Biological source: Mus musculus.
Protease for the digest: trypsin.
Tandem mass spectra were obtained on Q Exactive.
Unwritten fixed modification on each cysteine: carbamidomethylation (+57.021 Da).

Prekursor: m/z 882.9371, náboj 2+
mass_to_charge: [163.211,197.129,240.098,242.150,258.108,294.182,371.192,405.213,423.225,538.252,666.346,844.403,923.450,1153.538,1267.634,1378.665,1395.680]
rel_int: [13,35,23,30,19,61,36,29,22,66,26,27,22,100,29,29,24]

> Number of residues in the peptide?
It has 15 residues.

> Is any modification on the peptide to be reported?
Yes, deamidation on N12.

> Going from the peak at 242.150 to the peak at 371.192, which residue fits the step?
For a gap of 129.042, the match is glutamate (E), with residue mass 129.043.

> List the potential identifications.
  AAVEQLTEEQKN(+0.98)EFK: 0.99

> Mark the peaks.
294.18 [y2+], 423.23 [y3+], 538.25 [y4+], 666.35 [y5+], 923.45 [y7+], 1153.54 [y9+], 242.15 [b3+], 371.19 [b4+], 405.21 [y3-H2O+], 240.10 [int EQ-H2O], 258.11 [int EQ]

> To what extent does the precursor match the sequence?
Computed m/z 882.9362, giving +1.1 ppm error.